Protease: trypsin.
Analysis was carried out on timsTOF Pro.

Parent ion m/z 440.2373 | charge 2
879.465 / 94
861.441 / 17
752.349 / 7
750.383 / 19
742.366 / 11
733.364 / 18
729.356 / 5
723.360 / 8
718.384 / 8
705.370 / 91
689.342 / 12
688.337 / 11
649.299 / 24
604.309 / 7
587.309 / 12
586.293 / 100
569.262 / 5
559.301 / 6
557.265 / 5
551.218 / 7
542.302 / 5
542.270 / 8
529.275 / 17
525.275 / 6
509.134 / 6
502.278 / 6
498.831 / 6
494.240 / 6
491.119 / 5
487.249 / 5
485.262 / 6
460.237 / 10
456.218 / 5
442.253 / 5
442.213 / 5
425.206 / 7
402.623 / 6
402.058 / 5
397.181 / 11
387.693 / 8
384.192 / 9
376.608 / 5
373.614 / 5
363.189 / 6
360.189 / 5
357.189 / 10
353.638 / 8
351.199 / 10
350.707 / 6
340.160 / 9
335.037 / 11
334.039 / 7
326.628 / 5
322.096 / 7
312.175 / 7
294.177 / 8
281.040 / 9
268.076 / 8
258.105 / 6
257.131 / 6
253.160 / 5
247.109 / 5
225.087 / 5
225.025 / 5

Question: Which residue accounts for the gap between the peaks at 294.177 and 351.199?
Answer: The step is 57.022; glycine (G) has residue mass 57.021 and matches it.

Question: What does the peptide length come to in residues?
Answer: The peptide is 8 residues long.

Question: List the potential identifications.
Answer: RAETAGFK, probable, 95%

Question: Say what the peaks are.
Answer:
- y2, 294.177
- y3, 351.199
- y7, 723.360
- b3, 357.189
- b5, 529.275
- b6, 586.293
- b7, 733.364
- y7-H2O, 705.370
- b3-NH3, 340.160
- b6-NH3, 569.262
- precursor, 879.465

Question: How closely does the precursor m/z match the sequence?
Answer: Against the calculated m/z of 440.2378, the error is -1.1 ppm.

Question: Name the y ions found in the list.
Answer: y2, y3 and y7.

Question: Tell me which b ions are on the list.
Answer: b3, b5, b6 and b7.